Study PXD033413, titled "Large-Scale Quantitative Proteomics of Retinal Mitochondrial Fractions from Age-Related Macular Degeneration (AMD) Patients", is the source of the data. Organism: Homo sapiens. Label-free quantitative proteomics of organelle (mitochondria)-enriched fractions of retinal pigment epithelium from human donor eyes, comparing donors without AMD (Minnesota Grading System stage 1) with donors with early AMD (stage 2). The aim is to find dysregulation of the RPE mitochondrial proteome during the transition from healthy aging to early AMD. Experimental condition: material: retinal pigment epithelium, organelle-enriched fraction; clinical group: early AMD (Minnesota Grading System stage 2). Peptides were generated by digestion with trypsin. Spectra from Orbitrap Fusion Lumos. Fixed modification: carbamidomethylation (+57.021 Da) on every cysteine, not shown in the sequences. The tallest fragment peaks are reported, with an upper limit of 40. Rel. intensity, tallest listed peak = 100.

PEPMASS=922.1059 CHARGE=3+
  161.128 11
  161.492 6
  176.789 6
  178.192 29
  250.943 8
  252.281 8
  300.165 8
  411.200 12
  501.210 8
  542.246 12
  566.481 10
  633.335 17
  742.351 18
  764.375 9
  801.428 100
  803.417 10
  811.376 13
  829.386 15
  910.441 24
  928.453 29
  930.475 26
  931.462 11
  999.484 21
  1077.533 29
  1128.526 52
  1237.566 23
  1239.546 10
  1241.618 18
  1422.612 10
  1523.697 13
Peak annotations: no ion series assigned
What it could be: unassigned